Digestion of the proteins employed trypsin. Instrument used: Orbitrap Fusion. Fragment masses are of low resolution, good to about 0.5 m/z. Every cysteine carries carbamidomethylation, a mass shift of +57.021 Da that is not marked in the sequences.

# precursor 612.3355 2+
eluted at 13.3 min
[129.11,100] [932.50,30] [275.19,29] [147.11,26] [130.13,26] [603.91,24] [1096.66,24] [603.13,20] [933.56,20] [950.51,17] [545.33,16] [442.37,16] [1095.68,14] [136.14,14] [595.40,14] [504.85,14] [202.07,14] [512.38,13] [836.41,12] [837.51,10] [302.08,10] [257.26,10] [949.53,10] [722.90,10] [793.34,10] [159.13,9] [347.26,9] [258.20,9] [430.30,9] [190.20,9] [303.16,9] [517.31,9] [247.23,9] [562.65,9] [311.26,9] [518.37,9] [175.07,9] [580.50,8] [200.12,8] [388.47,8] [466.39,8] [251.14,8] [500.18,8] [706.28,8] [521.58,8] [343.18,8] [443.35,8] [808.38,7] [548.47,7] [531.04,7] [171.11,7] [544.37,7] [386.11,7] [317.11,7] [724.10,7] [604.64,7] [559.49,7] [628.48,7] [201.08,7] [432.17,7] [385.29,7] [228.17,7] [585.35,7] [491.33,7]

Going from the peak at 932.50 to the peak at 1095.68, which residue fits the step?
The two peaks differ by 163.18; this matches tyrosine (Y), residue mass 163.06.

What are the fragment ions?
129.11 is y_1-H2O, 136.14 is Y immonium, 147.11 is y_1, 257.26 is y_2-H2O, 275.19 is y_2 or b_2-NH3, 388.47 is y_3, 548.47 is y_9²⁺, 603.13 is precursor-H2O²⁺, 706.28 is b_6-NH3, 808.38 is a_7, 836.41 is b_7, 932.50 is y_8, 933.56 is y_8 13C, 949.53 is b_8, 1095.68 is y_9

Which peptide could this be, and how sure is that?
KYDSDNLIKK (confidence 99%)

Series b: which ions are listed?
b7 and b8.

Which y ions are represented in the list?
y1, y3, y8 and y9.

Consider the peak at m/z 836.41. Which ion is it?
m/z 836.41 corresponds to b_7, i.e. the first 7 residues (KYDSDNL), charge 1+.

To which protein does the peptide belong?
Protein GrpE 1 (grpE1, P57340), residues 25 to 34.